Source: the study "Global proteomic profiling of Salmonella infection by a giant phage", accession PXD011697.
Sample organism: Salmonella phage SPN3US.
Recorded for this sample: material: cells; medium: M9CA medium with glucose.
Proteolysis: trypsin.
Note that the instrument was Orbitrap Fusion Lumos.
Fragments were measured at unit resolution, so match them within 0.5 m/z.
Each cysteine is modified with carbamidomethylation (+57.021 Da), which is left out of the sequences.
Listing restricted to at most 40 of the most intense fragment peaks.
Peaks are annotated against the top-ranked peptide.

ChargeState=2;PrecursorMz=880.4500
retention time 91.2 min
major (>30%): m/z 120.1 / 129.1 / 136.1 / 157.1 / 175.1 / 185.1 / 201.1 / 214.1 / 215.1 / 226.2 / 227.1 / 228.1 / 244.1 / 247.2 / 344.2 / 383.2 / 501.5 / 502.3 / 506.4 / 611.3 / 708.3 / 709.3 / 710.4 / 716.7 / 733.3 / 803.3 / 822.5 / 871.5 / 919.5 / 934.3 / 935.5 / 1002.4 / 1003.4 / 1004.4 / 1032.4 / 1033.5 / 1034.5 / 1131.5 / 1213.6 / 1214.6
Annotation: 733.3 is y7 | 919.5 is y9 +SV | 1032.4 is y10 +L | 1131.5 is y11 +V | 344.2 is b3 +VED | 129.1 is y1-H2O | 611.3 is b6-H2O | 201.1 is a2 | 871.5 is parent-H2O++ | 1033.5 is y10 isotope
Proposed peptide: VEDATLVLSVGDDVEAK
Posterior probability: 90%
Modified residues: none
Theoretical neutral mass: 1758.8887 Da
Mass error: -1.9 ppm
Cleavages seen: 5 of 16
Residues the ladder does not order: V1-D3, A4-L6, S9-V10, G11-K17